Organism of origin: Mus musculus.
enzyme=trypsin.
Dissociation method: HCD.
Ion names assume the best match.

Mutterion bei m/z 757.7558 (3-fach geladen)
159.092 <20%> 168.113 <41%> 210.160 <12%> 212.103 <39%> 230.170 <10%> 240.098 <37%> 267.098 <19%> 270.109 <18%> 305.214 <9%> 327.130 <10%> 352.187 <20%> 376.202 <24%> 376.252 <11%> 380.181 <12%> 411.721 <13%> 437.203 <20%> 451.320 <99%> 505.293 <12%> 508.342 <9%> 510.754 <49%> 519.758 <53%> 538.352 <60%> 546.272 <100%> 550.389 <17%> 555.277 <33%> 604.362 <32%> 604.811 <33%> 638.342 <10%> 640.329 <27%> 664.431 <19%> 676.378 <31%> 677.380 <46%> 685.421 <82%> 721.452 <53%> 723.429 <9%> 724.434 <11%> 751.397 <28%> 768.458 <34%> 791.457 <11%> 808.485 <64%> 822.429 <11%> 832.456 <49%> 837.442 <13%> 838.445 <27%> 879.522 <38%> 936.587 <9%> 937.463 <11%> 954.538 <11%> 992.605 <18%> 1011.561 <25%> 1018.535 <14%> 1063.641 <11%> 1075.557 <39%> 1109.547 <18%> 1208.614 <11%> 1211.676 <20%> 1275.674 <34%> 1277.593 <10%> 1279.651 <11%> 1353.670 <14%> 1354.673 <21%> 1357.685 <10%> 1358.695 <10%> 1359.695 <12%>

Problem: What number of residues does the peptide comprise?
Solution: It contains 17 residues.

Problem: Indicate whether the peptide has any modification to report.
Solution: Yes, it carries a TMTpro tag on the N-terminus, oxidation on M4 and a TMTpro tag on K17.

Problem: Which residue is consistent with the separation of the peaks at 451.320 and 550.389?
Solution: A gap of 99.069 fits valine (V), residue mass 99.068.

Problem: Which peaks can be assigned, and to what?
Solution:
451.32,y1+ +K(tmtpro)
550.39,y2+ +V
664.43,y3+ +N
721.45,y4+ +G
808.49,y5+ +S
879.52,y6+ +A
992.61,y7+ +L
1063.64,y8+ +A
376.25,b1+ +(tmtpro)-A
505.29,b2+ +E
604.36,b3+ +V
751.40,b4+ +M(ox)
822.43,b5+ +A
937.46,b6+ +D
1109.55,b8+ +TA
1208.61,b9+ +V
1279.65,b10+ +A
791.46,y5-NH3+
305.21,intact tag

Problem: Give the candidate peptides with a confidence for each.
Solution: (tmtpro)-AEVM(ox)ADTAVALASGNVK(tmtpro) 99%